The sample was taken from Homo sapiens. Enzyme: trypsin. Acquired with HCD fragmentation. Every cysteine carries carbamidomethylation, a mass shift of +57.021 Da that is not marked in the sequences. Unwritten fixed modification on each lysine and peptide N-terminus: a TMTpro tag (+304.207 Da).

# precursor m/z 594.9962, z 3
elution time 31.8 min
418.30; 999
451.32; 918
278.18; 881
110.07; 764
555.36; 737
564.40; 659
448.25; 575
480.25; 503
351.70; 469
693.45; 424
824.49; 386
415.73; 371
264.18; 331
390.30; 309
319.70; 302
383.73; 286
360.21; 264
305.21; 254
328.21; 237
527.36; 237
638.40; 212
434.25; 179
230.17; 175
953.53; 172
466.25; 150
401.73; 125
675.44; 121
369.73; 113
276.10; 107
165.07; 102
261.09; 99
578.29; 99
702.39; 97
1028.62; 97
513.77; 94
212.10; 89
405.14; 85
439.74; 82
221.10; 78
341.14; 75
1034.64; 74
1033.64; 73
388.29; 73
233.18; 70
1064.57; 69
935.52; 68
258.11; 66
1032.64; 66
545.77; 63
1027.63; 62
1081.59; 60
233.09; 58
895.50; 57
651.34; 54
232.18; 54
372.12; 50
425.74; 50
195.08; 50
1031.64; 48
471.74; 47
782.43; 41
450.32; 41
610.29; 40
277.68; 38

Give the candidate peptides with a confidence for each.
IHM(ox)QEMELK
Match confidence: secure
Competing matches: n/a

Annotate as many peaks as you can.
imm. H (110.07), internal EM-CO (233.09), internal QE (258.11), internal EM (261.09), internal M(ox)Q (276.10), b_2^2 (278.18), whole tag (305.21), b_3^2 (351.70), a_1 (390.30), internal M(ox)QE (405.14), b_4^2 (415.73), b_1 (418.30), y_1 (451.32), b_5-NH3^2 (471.74), b_5^2 (480.25), a_2 (527.36), b_6^2 (545.77), b_2 (555.36), y_2 (564.40), b_7^2 (610.29), b_3-CH4SO (638.40), y_3-H2O (675.44), y_3 (693.45), b_3 (702.39), y_4 (824.49), b_5-CH4SO (895.50), y_5-H2O (935.52), y_5 (953.53), y_6-NH3 (1064.57), y_6 (1081.59)

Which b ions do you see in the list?
b1, b2, b3, b4, b5, b6 and b7.